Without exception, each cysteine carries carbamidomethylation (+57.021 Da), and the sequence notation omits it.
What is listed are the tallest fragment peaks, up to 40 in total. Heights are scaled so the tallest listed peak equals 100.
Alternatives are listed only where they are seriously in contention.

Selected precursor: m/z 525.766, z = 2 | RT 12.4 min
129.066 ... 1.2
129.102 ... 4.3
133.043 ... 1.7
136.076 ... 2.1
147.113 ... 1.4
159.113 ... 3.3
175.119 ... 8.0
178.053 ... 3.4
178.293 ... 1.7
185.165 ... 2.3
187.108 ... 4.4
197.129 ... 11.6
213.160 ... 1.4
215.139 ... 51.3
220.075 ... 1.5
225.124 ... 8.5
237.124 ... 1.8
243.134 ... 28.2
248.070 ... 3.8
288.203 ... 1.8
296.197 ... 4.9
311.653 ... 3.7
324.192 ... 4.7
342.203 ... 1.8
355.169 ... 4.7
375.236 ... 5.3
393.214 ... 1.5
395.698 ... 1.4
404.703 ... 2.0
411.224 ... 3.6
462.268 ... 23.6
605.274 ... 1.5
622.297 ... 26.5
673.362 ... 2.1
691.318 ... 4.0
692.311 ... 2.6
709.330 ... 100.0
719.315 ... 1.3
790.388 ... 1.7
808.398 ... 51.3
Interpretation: ELVSCSSLR (secure)
Chemical formula: C42H75N13O16S
Matched intensity: 90%
Bonds covered: 7 of 8
From protein: Tudor domain-containing protein 6 (Tdrd6, P61407)
Position in protein: 351-359
Residues the ladder does not order: E1-L2
Interpreted peaks:
175.119,y1
288.203,y2
375.236,y3
462.268,y4
622.297,y5
311.653,y5²⁺
709.330,y6
355.169,y6²⁺
808.398,y7
404.703,y7²⁺
243.134,b2
342.203,b3
605.274,y5-NH3
691.318,y6-H2O
692.311,y6-NH3
790.388,y7-H2O
395.698,y7-H2O²⁺
225.124,b2-H2O
324.192,b3-H2O
411.224,b4-H2O
215.139,a2
159.113,internal VS-CO
185.165,internal LV-CO
187.108,internal VS
213.160,internal LV
220.075,internal SC-CO
248.070,internal SC
133.043,imm(C(cam))

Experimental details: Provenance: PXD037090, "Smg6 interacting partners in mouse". Sampled organism(s): Mus musculus. Sample conditions: material: chromatoid body from testis; genotype: control (Smg6 floxed, Ngn3-Cre negative); extract: DDX4 immunoprecipitation (chromatoid body isolation). The peptides come from proteins digested with trypsin. Fragmentation: HCD; instrument: LTQ Orbitrap Elite.